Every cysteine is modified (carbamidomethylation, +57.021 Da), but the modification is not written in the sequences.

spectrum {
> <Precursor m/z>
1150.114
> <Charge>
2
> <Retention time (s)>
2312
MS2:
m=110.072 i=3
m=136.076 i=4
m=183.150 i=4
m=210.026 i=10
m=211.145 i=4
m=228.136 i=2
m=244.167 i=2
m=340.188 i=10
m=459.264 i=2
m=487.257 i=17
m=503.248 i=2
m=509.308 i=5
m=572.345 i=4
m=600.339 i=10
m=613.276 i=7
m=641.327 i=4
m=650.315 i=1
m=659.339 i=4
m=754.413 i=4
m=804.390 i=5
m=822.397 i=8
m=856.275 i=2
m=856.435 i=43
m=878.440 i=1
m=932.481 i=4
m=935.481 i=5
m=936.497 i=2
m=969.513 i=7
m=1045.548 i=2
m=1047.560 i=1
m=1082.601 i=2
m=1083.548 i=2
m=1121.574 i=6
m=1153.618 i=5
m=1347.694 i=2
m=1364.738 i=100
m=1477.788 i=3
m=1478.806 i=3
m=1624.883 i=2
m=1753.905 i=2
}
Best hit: TAYPIEFIPNAIIPCVAGQPK
Chance of being right: 90%
Modifications: only the fixed ones; Monoisotopic mass: 2298.2082 Da; Observed mass: 2298.213 Da; Residues the ladder does not order: T1-I5, P9-N10, P14-Q19, P20-K21
Matched peaks:
imm. Y: 136.076
int(PI-CO): 183.150
int(PI): 211.145
y2: 244.167
int(PIEF): 487.257
int(YPIE): 503.248
int(PNAII): 509.308
int(PIEFI): 600.339
int(PCVAGQ): 613.276
b7-H2O: 804.390
b7: 822.397
y8: 856.435
b8: 935.481
y9: 969.513
y10: 1082.601
y11: 1153.618
y13-NH3: 1347.694
y13: 1364.738
y15: 1624.883
y16: 1753.905

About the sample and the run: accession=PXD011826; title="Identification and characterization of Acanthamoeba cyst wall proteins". This sample is of Acanthamoeba castellanii str. Neff origin. The sample: strain: Neff; material: purified mature cyst walls. Cleaved with trypsin.